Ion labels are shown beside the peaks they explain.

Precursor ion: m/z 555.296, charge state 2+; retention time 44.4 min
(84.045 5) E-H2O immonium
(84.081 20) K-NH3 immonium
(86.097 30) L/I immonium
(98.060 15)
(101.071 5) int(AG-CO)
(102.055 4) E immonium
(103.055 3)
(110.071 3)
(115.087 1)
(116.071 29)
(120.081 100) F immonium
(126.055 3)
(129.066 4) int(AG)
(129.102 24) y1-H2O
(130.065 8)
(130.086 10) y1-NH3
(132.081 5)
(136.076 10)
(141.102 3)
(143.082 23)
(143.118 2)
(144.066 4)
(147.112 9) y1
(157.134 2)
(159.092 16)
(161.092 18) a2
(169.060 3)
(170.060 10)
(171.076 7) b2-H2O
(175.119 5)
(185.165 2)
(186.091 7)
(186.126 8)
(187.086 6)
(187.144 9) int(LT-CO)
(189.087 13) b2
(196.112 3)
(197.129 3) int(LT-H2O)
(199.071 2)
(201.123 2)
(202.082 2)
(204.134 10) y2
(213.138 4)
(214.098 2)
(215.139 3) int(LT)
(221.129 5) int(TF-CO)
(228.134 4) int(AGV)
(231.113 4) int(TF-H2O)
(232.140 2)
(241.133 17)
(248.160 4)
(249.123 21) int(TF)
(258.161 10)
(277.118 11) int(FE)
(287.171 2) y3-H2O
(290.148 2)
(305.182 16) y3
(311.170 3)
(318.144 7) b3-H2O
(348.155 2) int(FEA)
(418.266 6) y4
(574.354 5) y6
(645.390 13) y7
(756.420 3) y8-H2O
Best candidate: STFEAGVLTGK
Chance of being right: 0.99
PTMs: none
Chemical formula: C49H80N12O17
Share of listed intensity explained: 63%
Bond coverage: 7 of 10
From protein: Glutamate dehydrogenase (BG04_4022, A0A0B6AX51)
Protein positions: 200-210
Protein's organism: Priestia megaterium
Measured neutral mass: 1108.577 Da

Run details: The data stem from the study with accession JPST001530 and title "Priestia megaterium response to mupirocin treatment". Derived from Priestia megaterium NBRC 15308 = ATCC 14581. Sample conditions: strain: NBRC 15308 (ATCC 14581). Enzyme used for proteolysis: trypsin. The mass spectrometer was Q Exactive.